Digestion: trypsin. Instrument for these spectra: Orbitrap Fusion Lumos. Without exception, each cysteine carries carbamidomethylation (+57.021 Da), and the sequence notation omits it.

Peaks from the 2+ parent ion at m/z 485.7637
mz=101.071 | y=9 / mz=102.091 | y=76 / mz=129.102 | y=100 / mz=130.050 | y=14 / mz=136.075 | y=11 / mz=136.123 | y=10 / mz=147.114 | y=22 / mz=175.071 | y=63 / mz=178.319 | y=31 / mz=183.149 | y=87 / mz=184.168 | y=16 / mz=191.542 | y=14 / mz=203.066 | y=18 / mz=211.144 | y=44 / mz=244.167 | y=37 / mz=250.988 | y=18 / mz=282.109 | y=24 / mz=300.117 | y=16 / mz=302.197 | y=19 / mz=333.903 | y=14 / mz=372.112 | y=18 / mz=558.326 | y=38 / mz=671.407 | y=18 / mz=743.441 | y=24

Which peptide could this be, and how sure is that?
* DSPLISNPK, 98%

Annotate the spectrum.
mz,ion
147.114,y1
244.167,y2
558.326,y5
671.407,y6
203.066,b2
300.117,b3
129.102,y1-H2O
282.109,b3-H2O
175.071,a2

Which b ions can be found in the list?
b2 and b3.

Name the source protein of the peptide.
Mediator of DNA damage checkpoint protein 1 (mdc1.L, A0A8J0TJ65), residues 389 to 397 (not unique: other genes encoding it, 2).